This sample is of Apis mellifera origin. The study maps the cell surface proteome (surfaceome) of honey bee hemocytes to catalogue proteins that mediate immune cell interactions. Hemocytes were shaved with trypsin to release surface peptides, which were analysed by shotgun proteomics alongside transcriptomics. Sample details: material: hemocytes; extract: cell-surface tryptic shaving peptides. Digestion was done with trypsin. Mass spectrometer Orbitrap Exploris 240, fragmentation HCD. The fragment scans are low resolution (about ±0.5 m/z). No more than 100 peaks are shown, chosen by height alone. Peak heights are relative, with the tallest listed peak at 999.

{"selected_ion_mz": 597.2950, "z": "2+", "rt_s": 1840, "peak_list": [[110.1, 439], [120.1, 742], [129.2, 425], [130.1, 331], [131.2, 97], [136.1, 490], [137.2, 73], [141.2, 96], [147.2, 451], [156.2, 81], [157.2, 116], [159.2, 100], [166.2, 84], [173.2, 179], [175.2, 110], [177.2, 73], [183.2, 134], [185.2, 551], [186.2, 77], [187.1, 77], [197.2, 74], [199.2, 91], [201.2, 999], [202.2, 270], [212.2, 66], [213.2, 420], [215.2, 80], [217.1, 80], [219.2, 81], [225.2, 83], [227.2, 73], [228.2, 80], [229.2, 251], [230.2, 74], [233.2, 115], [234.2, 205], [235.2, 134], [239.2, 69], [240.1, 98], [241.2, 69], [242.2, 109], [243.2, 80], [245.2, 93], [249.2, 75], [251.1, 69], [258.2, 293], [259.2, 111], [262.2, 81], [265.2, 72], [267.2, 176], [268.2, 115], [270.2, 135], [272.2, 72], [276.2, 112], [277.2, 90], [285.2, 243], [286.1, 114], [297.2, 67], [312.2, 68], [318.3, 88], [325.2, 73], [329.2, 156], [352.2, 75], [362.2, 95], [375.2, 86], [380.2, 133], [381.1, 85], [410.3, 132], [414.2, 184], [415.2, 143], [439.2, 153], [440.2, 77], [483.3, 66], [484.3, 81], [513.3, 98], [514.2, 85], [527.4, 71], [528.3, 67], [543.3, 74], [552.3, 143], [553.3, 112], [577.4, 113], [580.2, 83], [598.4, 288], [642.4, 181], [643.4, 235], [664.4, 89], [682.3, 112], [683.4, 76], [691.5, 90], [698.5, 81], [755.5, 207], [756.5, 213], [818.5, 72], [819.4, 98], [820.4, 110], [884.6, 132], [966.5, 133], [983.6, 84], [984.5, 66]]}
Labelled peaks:
a2 201.2
immonium F 120.1
immonium Y 136.1
y1 147.2
immonium H 110.1
y1-H2O 129.2
y2-H2O 258.2
b2 229.2
b6 755.5
b5 642.4
y3 439.2
y4 552.3
y2 276.2
b4 513.3
y5-NH3 664.4
y6 818.5
y7++ 483.3
Shortlist:
1. DIFHEIYEK	secure
Modified residues: none
Precursor error: -0.8 ppm
Intensity explained: 35%
Bonds covered: 7 of 8
Protein's organism: Apis mellifera
Neutral mass: 1192.575 Da